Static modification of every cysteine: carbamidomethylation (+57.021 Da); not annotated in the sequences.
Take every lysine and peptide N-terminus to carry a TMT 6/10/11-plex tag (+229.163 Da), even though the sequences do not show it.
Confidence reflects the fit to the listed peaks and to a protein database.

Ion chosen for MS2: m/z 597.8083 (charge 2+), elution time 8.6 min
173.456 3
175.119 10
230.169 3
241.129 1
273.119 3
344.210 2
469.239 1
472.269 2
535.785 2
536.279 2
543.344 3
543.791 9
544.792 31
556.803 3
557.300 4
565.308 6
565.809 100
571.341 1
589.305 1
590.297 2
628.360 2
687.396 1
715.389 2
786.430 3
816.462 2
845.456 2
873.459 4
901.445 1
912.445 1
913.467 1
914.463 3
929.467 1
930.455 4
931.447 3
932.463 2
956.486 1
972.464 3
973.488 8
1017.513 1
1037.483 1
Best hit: GGQVGSASM[+15.9949]R, fairly confident, 90%
Modified residues: oxidation on M9; Bonds covered: 8 of 9; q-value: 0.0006; Residues whose order the peaks leave open: G1-G2
Annotated peaks: [(175.119, "y1"), (230.169, "cleaved tag"), (344.210, "b2"), (472.269, "b3"), (543.344, "a4"), (565.809, "p-CH4SO++"), (571.341, "b4"), (628.360, "b5"), (687.396, "a6"), (715.389, "b6"), (786.430, "b7"), (873.459, "b8")]

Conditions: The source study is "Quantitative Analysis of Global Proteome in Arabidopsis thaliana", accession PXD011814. The sample material stems from Arabidopsis thaliana. Experimental condition: material: seedling. For digestion, trypsin was used. The instrument was Q Exactive, and the fragmentation method was HCD.